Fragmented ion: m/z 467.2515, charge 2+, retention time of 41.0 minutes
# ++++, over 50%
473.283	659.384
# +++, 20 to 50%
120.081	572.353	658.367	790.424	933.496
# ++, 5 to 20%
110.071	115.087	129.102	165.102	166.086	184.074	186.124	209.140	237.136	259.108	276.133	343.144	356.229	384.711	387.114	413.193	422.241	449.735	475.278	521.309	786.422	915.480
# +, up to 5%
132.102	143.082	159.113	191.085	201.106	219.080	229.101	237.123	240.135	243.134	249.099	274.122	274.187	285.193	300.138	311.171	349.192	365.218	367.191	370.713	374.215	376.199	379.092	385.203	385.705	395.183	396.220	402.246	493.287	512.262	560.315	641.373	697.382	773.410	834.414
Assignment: FQHVGKAF [0.99]
Molecular formula: C45H64N12O10; Share of listed intensity explained: 37%; Bonds covered: 7 of 7; From protein: Elongation factor 1-gamma (EEF1G, P26641); Position in protein: 423-430; Protein's organism: Homo sapiens; Measured neutral mass: 932.488 Da; Order not fixed by the main ion series: none
Fragment assignments: 110.07 -> H immonium, 120.08 -> F immonium, 166.09 -> y1, 237.12 -> y2, 259.11 -> b2-NH3, 276.13 -> b2, 285.19 -> internal VGK, 349.19 -> b6(2+), 356.23 -> internal VGKA, 365.22 -> y3, 376.20 -> b7-NH3(2+), 384.71 -> b7(2+), 395.18 -> b3-H2O, 413.19 -> b3, 422.24 -> y4, 512.26 -> b4, 521.31 -> y5, 658.37 -> y6, 697.38 -> b6, 786.42 -> y7, 933.50 -> parent

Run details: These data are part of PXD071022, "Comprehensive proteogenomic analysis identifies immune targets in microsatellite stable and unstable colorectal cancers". Source organism: Homo sapiens. No digest: the peptides were measured without adding a protease. The instrument in this experiment was Orbitrap Ascend.